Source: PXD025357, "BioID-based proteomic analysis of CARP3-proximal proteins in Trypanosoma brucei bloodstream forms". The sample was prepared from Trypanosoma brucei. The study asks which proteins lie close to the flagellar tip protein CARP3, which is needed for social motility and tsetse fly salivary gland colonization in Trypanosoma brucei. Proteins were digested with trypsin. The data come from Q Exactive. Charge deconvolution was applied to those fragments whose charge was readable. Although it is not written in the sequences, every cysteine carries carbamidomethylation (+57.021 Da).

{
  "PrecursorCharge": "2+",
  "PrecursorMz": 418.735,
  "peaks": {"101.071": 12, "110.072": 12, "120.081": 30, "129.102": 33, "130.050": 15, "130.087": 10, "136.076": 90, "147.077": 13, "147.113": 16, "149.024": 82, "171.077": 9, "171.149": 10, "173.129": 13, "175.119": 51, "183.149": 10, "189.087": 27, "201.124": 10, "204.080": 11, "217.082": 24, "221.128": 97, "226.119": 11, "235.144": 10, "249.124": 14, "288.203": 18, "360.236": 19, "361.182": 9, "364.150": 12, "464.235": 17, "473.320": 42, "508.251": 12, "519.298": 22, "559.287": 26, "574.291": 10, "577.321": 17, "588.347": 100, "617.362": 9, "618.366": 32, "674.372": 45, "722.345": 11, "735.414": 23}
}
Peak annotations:
175.119: y1 +R
360.236: y3 +GK
473.320: y4 +I
588.347: y5 +D
735.414: y6 +F
249.124: b2 +TF
364.150: b3 +D
221.128: a2
120.081: Imm-F
Assignment: TFDIGKR
Est. probability: 0.99
Modifications: none; Formula: C37H61N11O11; Calculated mass: 835.4552 Da; From protein: 60S ribosomal protein L10, putative (Tb09.211.0110, Q38EC5); Location: 33-39; Species: Trypanosoma brucei; Neutral mass: 835.455 Da; Order taken from the database: G5-K6